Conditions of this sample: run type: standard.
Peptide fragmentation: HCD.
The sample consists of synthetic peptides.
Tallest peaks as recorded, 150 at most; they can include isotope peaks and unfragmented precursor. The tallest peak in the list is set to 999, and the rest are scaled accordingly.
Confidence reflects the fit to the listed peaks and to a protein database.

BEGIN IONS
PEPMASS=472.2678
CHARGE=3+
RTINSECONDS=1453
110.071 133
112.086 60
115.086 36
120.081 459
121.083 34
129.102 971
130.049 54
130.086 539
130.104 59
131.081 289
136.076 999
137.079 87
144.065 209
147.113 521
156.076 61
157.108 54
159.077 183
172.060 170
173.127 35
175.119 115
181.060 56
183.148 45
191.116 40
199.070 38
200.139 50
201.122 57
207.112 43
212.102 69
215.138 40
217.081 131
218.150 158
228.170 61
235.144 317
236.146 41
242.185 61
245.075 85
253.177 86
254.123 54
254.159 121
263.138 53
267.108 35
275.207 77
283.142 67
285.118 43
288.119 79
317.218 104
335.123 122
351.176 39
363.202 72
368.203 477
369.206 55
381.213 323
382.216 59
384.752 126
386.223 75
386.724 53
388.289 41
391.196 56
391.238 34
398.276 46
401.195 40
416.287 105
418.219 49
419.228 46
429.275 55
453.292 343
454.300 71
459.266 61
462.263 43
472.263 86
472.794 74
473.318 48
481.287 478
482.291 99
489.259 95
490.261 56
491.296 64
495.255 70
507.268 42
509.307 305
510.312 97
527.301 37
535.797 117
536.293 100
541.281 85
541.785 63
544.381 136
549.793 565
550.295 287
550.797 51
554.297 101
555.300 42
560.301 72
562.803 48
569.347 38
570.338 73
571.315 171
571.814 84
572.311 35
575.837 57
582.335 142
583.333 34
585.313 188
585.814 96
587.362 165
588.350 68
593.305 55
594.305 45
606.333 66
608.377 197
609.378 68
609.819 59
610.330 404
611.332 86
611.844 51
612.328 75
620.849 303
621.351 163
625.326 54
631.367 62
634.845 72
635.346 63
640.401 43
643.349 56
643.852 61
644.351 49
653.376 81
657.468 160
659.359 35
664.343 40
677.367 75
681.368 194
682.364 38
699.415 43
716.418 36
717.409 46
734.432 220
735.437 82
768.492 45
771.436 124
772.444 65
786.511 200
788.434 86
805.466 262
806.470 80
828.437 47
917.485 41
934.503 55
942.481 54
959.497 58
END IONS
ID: RPNLEAFNRAVK [99%]
Calculated mass: 1413.7841 Da
Error: -1.8 ppm
Intensity explained: 49%
Residues whose order the peaks leave open: R1-P2
Ion assignments:
- y1-H2O, 129.102
- b9^2, 549.793
- y1-NH3, 130.086
- y1, 147.113
- b4, 481.287
- b3, 368.203
- imm F, 120.081
- b5, 610.330
- a4, 453.292
- y11-H2O^2, 620.849
- b9^2 iso1, 550.295
- y7, 805.466
- y6, 734.432
- b6, 681.368
- b10^2, 585.313
- y5, 587.362
- y11-H2O^2 iso1, 621.351
- a5, 582.335
- b2, 254.159
- y3, 317.218
- b4 iso1, 482.291
- b10^2 iso1, 585.814
- int(AFNR), 489.259
- y7-NH3, 788.434
- b5 iso1, 611.332
- b9-NH3^2, 541.281
- y6 iso1, 735.437
- a6, 653.376
- y7 iso1, 806.470
- y5-NH3, 570.338
- b11^2, 634.845
- b11^2 iso1, 635.346
- b9-NH3^2 iso1, 541.785
- y2-H2O, 228.170
- imm R-NH3, 112.086
- y1-H2O iso1, 130.104
- int(AFNR) iso1, 490.261
- b3 iso1, 369.206
- y8, 934.503
- b5-NH3, 593.305
- b8, 942.481
- b9^2 iso2, 550.797
- int(FNR), 418.219
- b7, 828.437
- y6-NH3, 717.409
- y8-NH3, 917.485
- b6-NH3, 664.343
- b3-NH3, 351.176
- imm F iso1, 121.083